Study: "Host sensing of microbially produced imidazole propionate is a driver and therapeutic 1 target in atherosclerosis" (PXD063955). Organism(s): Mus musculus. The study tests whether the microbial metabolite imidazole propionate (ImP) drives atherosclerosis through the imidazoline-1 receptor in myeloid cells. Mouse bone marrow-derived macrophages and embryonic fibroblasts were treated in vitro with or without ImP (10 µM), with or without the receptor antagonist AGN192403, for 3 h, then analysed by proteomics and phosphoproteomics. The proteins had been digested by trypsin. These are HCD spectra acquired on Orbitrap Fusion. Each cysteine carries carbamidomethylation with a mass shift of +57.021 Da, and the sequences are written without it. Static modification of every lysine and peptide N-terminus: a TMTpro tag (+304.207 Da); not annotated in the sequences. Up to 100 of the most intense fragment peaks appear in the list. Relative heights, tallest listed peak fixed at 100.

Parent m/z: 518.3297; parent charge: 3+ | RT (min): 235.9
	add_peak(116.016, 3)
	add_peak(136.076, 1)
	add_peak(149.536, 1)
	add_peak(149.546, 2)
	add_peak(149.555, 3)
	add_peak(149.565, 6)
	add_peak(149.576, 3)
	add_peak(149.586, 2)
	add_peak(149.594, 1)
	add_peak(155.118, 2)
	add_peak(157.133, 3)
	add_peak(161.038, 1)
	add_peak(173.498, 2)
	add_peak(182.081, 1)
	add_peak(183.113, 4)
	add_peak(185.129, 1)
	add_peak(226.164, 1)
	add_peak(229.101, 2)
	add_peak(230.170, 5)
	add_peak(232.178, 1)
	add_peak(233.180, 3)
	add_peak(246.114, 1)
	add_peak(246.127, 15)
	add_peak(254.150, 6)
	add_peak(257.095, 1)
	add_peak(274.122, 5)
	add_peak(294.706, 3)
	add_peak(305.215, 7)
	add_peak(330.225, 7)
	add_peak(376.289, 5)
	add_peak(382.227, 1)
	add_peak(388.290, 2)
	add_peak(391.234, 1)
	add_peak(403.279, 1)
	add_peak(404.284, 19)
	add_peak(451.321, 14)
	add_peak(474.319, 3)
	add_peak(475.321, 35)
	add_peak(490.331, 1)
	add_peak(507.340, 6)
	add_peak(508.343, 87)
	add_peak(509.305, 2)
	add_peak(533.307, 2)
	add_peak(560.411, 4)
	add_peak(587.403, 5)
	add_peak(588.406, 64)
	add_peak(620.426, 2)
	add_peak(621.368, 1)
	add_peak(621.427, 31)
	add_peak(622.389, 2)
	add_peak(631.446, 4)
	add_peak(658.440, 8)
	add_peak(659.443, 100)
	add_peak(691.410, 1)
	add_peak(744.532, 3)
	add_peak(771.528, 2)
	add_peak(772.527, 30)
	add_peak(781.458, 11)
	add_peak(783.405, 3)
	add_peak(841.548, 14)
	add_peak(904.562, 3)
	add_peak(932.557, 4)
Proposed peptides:
1. VALALCLGK | 0.99
Mods: only the fixed ones
Calculated monoisotopic mass: 1551.9668 Da
Bonds covered: 8 of 8
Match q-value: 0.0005
Protein: ATP-binding cassette sub-family E member 1 (Abce1, P61222)
Location: 470-478
Species: Mus musculus
Observed mass: 1551.967 Da
Fragment annotation: 157.133 (internal AL-CO), 185.129 (internal AL), 226.164 (y1++), 246.127 (internal LC-CO), 274.122 (internal LC), 305.215 (tag ion), 376.289 (a1), 391.234 (y4++), 404.284 (b1), 451.321 (y1), 475.321 (b2), 490.331 (y2-H2O), 508.343 (y2), 560.411 (a3), 588.406 (b3), 621.427 (y3), 631.446 (a4), 659.443 (b4), 744.532 (a5), 772.527 (b5), 781.458 (y4), 904.562 (a6), 932.557 (b6)